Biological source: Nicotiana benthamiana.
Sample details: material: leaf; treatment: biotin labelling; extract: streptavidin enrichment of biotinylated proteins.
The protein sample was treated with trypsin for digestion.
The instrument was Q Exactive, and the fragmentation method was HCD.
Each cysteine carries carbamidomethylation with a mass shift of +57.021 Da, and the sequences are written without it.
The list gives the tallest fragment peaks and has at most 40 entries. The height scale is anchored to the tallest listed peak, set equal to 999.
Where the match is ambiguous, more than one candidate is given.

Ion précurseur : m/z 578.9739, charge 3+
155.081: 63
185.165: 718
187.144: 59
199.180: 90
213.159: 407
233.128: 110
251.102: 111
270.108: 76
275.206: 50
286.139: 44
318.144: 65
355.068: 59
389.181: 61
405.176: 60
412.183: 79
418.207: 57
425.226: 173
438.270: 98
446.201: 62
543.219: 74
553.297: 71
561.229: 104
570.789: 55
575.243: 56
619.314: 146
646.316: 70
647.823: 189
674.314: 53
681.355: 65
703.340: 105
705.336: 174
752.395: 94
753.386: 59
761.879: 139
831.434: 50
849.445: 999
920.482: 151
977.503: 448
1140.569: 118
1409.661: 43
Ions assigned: 275.206 = y2; 438.270 = y3; 553.297 = y4; 681.355 = y5; 752.395 = y6; 849.445 = y7; 425.226 = y7++; 920.482 = y8; 977.503 = y9; 1140.569 = y10; 570.789 = y10++; 619.314 = y11++; 647.823 = y12++; 1409.661 = y13; 705.336 = y13++; 761.879 = y14++; 213.159 = b2; 831.434 = y7-H2O; 185.165 = a2; 155.081 = int(GP); 270.108 = int(DGP); 286.139 = int(IDG); 318.144 = int(GPY); 389.181 = int(PYGA); 412.183 = int(PAQD); 575.243 = int(PAQDY); 703.340 = int(PAQDYK)
Leading candidate: VLIDGPYGAPAQDYKK
Estimated probability: 0.99
Next best: -
Formula: C80H123N19O24
Calculated mass: 1733.8988 Da
Mass error: +0.6 ppm
Bond coverage: 13 of 15
Neutral mass: 1733.900 Da